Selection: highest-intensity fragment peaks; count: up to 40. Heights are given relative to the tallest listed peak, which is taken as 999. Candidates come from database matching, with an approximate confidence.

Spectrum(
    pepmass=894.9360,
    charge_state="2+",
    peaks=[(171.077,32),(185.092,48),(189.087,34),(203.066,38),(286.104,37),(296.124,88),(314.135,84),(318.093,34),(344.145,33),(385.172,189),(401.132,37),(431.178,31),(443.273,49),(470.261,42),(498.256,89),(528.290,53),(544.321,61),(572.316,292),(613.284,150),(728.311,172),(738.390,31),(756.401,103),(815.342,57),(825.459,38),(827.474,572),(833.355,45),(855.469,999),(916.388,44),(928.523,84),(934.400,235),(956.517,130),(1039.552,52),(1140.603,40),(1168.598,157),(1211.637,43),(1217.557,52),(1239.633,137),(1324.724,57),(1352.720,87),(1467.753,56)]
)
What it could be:
1. RSQVTPSVPSEALDDST (99%)
Monoisotopic mass: 1787.8537 Da | Explained intensity: 83% | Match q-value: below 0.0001 | Order not fixed by the main ion series: R1-T5, P6-S7, P9-S10, D15-T17
Interpreted peaks: 934.400 y(9), 1217.557 y(12), 572.316 b(5), 756.401 b(7), 855.469 b(8), 1039.552 b(10), 1168.598 b(11), 1239.633 b(12), 1352.720 b(13), 1467.753 b(14), 189.087 y(2)-H2O, 916.388 y(9)-H2O, 738.390 b(7)-H2O, 544.321 a(5), 827.474 a(8), 1140.603 a(11), 1211.637 a(12), 1324.724 a(13), 185.092 PS internal, 203.066 DS internal, 296.124 PSE-H2O internal, 314.135 PSE internal, 318.093 DDS internal, 344.145 LDD internal, 385.172 PSEA internal, 431.178 LDDS internal, 498.256 PSEAL internal, 613.284 PSEALD internal

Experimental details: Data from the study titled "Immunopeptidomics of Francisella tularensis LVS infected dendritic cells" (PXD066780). No digest: the peptides were measured without adding a protease. The instrument used was Q Exactive.